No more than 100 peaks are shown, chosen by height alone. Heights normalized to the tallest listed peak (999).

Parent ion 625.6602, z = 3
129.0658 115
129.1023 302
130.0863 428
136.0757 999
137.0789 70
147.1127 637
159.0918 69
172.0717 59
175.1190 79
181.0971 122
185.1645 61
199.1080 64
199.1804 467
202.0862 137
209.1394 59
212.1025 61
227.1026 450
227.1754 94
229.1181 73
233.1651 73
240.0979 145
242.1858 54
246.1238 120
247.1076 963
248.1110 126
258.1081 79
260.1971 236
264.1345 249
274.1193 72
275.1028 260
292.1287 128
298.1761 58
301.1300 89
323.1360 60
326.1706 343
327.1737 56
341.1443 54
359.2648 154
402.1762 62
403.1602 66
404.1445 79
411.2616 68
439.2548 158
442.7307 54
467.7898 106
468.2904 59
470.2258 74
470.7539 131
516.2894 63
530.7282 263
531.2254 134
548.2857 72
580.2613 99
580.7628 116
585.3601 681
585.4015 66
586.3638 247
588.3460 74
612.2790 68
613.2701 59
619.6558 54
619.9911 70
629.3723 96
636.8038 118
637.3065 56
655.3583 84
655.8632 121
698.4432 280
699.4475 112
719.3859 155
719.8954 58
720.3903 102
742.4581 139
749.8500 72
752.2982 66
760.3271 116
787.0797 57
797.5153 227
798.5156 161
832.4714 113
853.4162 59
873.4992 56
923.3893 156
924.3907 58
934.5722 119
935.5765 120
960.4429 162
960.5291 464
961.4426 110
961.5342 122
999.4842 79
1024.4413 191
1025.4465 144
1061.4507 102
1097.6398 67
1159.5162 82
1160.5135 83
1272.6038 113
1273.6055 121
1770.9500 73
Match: QYEQQTYHVIPEVIK, 0.99
Mods: none
Chemical formula: C86H131N21O26
Protein: Eukaryotic translation initiation factor 3 subunit L (EIF3L, A0A8C4ETX0)
Observed mass: 1873.959 Da
Residues the ladder does not order: Q1-Y2, E3-T6, P11-E12
Peak identities:
129.1023 → y1-H2O
130.0863 → y1-NH3
136.0757 → imm Y
137.0789 → imm Y+i
147.1127 → y1
199.1080 → int. PE-CO
227.1026 → int. PE
229.1181 → int. EV
240.0979 → int. EQ-H2O
242.1858 → y2-H2O
258.1081 → int. EQ
260.1971 → y2
264.1345 → a2
274.1193 → b2-H2O
275.1028 → b2-NH3
292.1287 → b2
301.1300 → int. YH
326.1706 → int. PEV
327.1737 → int. PEV+i
359.2648 → y3
402.1762 → int. TYH
403.1602 → b3-H2O
404.1445 → b3-NH3
439.2548 → int. VIPE
467.7898 → y8^2
468.2904 → y8^2+i
530.7282 → b8-H2O^2
531.2254 → b8-H2O^2+i
580.2613 → b9-H2O^2
580.7628 → b9-H2O^2+i
585.3601 → y5
586.3638 → y5+i
619.6558 → precursor-H2O^3
619.9911 → precursor-H2O^3+i
636.8038 → b10-H2O^2
637.3065 → b10-H2O^2+i
655.3583 → y11-NH3^2
655.8632 → y11-NH3^2+i
698.4432 → y6
699.4475 → y6+i
719.3859 → y12-NH3^2
749.8500 → b12-H2O^2
760.3271 → b6-H2O
797.5153 → y7
798.5156 → y7+i
923.3893 → b7-H2O
924.3907 → b7-H2O+i
934.5722 → y8
935.5765 → y8+i
1097.6398 → y9
1159.5162 → b9-H2O
1160.5135 → b9-H2O+i
1272.6038 → b10-H2O
1273.6055 → b10-H2O+i

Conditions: The sample is from Dicentrarchus labrax. Experimental condition: material: liver; time: 85 days of feeding. The protein sample was treated with trypsin for digestion. Measured on Q Exactive.